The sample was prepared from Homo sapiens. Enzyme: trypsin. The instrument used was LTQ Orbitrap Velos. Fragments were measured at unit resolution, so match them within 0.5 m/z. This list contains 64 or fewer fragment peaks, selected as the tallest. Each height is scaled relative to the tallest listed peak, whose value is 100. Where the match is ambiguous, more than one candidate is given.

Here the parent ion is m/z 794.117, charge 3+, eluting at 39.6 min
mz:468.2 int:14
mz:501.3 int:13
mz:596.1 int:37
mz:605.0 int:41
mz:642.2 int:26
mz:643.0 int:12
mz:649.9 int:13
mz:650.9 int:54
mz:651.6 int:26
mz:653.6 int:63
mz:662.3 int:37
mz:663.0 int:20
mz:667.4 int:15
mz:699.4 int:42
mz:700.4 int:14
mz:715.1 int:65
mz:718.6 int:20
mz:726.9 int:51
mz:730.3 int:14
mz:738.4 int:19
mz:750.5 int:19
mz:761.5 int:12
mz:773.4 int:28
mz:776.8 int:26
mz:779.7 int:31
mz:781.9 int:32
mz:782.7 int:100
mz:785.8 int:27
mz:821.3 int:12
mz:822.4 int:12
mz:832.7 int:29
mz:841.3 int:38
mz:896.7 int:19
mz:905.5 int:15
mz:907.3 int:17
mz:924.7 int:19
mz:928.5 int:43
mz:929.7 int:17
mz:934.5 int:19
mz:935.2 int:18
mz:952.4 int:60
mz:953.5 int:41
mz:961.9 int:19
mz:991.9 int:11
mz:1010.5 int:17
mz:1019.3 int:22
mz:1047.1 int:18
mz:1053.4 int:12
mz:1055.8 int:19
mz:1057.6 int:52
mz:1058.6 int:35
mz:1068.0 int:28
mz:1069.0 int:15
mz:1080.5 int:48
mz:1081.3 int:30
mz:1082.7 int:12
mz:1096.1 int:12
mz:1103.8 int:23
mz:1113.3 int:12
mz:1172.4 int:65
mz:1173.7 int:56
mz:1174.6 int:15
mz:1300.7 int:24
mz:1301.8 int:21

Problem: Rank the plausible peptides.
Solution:
1. NREPLGATIKKDEQTGAIIVAR [confident, 99%]

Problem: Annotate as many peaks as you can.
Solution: 699.4 y7+, 928.5 y9+, 1057.6 y10+, 1172.4 y11+, 1300.7 y12+, 650.9 y12++, 715.1 y13++, 1055.8 y20++, 738.4 b7+, 952.4 b9+, 1080.5 b10+, 605.0 b11++, 662.3 b12++, 726.9 b13++, 841.3 b15++, 905.5 b17++, 961.9 b18++, 1068.0 b20++, 1103.8 b21++, 934.5 b9-H2O+, 822.4 y15++ or b8-NH3+, 700.4 y7+ isotope, 929.7 y9+ isotope, 953.5 b9+ isotope, 1058.6 y10+ isotope, 1081.3 b10+ isotope, 1301.8 y12+ isotope